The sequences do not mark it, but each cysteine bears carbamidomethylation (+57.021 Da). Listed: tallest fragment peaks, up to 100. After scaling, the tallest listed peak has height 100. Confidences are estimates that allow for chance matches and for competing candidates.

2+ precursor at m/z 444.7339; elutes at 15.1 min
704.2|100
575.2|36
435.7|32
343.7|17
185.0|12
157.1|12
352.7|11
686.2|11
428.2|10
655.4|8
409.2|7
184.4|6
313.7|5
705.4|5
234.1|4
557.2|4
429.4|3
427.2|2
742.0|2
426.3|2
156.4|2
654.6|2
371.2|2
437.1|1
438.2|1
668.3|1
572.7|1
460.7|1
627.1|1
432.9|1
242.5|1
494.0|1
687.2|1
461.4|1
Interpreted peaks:
ion	m/z
y(2)+	234.1
y(4)+	428.2
y(5)+	575.2
y(6)+	704.2
y(6)++	352.7
y(7)++	409.2
b(2)+	185.0
b(6)+	655.4
y(5)-H2O+	557.2
y(6)-H2O+	686.2
y(6)-H2O++	343.7
a(2)+	157.1
precursor-H2O++	435.7
y(4)+ isotope	429.4
y(6)+ isotope	705.4
Match: AIEFGHSK
ID confidence: 0.99
Precursor mass error: +3.5 ppm
Explained intensity: 88%
Cleavages seen: 5 of 7
From protein: Fructose-bisphosphate aldolase (C8U37_11733, A0A2T5IF45)
Position in protein: 222-229
Observed mass: 887.453 Da

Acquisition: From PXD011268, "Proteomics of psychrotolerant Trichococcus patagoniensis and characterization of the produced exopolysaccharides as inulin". The sample comes from Trichococcus patagoniensis. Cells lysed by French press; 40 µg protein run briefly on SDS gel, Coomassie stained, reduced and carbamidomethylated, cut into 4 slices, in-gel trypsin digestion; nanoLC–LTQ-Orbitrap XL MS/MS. Recorded for this sample: strain: DSM 18806T; material: cells; treatment: growth at 30 °C; extract: French press lysate, in-gel tryptic digest; fraction: gel slice c. Cleavage enzyme: trypsin. Frag. method: CID. The fragment scans are low resolution (about ±0.5 m/z).